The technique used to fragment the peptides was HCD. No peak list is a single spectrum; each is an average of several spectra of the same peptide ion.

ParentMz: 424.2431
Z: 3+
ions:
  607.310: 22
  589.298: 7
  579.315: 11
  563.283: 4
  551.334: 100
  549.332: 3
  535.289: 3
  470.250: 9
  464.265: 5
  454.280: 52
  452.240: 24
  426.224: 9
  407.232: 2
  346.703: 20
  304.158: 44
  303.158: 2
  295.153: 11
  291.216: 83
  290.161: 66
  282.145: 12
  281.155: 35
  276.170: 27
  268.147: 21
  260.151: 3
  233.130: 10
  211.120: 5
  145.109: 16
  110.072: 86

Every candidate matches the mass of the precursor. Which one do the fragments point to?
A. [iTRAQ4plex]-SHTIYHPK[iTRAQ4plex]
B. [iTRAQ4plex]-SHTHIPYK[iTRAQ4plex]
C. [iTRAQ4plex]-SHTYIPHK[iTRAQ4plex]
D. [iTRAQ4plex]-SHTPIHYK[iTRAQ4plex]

Choose B, [iTRAQ4plex]-SHTHIPYK[iTRAQ4plex].

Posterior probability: 99%
Assigned peaks: 551.334 y3; 110.072 imm(H); 291.216 y1; 454.280 y2; 304.158 b4 2+; 276.170 y3 2+; 452.240 b3-H2O; 607.310 b4; 145.109 whole tag; 295.153 b4-H2O 2+; 579.315 a4; 470.250 b3; 589.298 b4-H2O